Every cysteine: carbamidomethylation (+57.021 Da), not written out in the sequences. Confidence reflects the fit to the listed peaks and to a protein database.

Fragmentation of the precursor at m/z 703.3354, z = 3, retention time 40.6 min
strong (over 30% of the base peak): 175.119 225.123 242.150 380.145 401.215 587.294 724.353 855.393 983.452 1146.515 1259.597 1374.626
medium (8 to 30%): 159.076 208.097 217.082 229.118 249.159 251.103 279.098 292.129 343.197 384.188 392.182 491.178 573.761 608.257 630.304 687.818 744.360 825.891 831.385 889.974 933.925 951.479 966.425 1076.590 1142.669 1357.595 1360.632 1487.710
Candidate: LQTDYIDLYQMHWPER (prob. 99%)
Calculated mass: 2106.9833 Da; Mass error: +0.5 ppm; Share of listed intensity explained: 88%; Backbone bonds with an ion: 13 of 15; Protein's organism: Flavobacterium johnsoniae; Measured neutral mass: 2106.984 Da; Stretches of unproven order: L1-Q2, P14-E15
Fragment assignments: y3 = 401.215 | y10 = 1374.626 | y8 = 1146.515 | y4 = 587.294 | y7 = 983.452 | b2 = 242.150 | y6 = 855.393 | y5 = 724.353 | internal TDY = 380.145 | y9 = 1259.597 | y1 = 175.119 | b2-NH3 = 225.123 | internal DYI = 392.182 | y10 2+ = 687.818 | internal TD = 217.082 | y11 = 1487.710 | y9 2+ = 630.304 | y14 2+ = 933.925 | y8 2+ = 573.761 | internal DY-CO = 251.103 | internal DY = 279.098 | y12 2+ = 825.891 | y7-NH3 = 966.425 | y11 2+ = 744.360 | internal ID = 229.118 | b3 = 343.197 | y3-NH3 = 384.188 | b7-H2O = 831.385 | internal YQ = 292.129 | y10-NH3 = 1357.595

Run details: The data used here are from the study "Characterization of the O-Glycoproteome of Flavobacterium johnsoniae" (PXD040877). Source organism: Flavobacterium johnsoniae UW101. Experimental condition: strain: UW101; extract: SDS-PAGE gel bands, trypsin digest. Protease for the digest: trypsin. Acquisition instrument: Orbitrap Fusion Lumos.